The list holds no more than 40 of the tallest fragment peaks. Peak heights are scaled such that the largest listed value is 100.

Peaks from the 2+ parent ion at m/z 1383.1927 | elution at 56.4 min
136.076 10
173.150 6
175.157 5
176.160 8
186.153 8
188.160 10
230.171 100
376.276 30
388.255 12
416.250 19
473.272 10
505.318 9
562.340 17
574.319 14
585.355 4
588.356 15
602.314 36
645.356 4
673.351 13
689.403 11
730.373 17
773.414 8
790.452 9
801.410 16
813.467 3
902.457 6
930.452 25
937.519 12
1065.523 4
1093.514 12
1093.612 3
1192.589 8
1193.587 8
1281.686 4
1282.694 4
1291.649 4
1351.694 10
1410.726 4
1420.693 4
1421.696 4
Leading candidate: [+229.1629]-WGEAGAEYVVESTGVFTTM[+15.9949]EK[+229.1629] (very strong, 99%)
Mods: a TMT 6/10/11-plex tag on the N-terminus, oxidation on M19 and a TMT 6/10/11-plex tag on K21; Chemical formula: C118[13C]8H191N25[15N]2O40S; Theoretical neutral mass: 2764.3671 Da; Mass error: +1.3 ppm; Matched intensity: 86%; Bond coverage: 13 of 20; Residues the ladder does not order: S12-M19
Peak annotations:
136.076 10 Y immonium
173.150 6 unassigned
175.157 5 unassigned
176.160 8 unassigned
186.153 8 unassigned
188.160 10 unassigned
230.171 100 whole tag
376.276 30 y1+
388.255 12 a1+
416.250 19 b1+
473.272 10 b2+
505.318 9 y2+
562.340 17 unassigned
574.319 14 a3+
585.355 4 unassigned
588.356 15 y3-CH4SO+
602.314 36 b3+
645.356 4 a4+
673.351 13 b4+
689.403 11 y4-CH4SO+
730.373 17 b5+
773.414 8 a6+
790.452 9 y5-CH4SO+
801.410 16 b6+
813.467 3 unassigned
902.457 6 a7+
930.452 25 b7+
937.519 12 y6-CH4SO+
1065.523 4 a8+
1093.514 12 b8+
1093.612 3 y8-CH4SO+
1192.589 8 b9+
1193.587 8 b9+ iso1
1281.686 4 y10-CH4SO+
1282.694 4 y10-CH4SO+ iso1
1291.649 4 b10+
1351.694 10 unassigned
1410.726 4 y11-CH4SO+
1420.693 4 b11+
1421.696 4 b11+ iso1

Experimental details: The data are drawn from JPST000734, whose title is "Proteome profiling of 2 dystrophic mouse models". The sample analysed here came from Mus musculus. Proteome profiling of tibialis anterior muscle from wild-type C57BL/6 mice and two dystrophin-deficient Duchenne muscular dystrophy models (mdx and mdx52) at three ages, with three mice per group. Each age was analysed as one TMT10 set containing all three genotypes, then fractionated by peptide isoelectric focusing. The enzyme used for digestion was trypsin. The peptide ions were fragmented by HCD; the mass spectrometer was Q Exactive.